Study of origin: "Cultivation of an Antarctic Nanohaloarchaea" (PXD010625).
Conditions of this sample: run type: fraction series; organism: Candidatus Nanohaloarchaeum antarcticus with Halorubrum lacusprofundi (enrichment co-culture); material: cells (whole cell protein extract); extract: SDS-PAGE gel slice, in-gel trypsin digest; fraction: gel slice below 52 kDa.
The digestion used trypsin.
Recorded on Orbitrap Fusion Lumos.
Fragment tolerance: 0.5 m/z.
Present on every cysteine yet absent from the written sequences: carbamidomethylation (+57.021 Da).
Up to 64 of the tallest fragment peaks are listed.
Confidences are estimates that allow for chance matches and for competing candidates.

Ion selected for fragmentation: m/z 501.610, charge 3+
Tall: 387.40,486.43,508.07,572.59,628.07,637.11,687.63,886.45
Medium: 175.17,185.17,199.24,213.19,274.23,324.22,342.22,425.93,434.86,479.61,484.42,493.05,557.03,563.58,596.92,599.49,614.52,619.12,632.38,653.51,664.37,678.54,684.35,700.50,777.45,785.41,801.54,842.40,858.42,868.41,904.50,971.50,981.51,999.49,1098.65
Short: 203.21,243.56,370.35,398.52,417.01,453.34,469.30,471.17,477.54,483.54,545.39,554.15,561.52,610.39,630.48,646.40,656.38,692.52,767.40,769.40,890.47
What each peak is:
mz,ion
175.17,y1 +R
274.23,y2 +V
387.40,y3 +L
486.43,y4 +V
599.49,y5 +I
700.50,y6 +T
801.54,y7 +T
479.61,y8++ +R
508.07,y9++ +G
572.59,y10++ +E
637.11,y11++ +E
687.63,y12++ +T
904.50,b8
563.58,y10-H2O++
628.07,y11-H2O++
213.19,b2-H2O
684.35,b6-H2O
785.41,b7-H2O
886.45,b8-H2O
999.49,b9-H2O
1098.65,b10-H2O
203.21,a2
Top candidate: ETEEGRTTIVLVR (0.99)
Modified residues: none
Formula: C63H111N19O23
Calculated mass: 1501.8100 Da
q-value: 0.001
Stretches of unproven order: none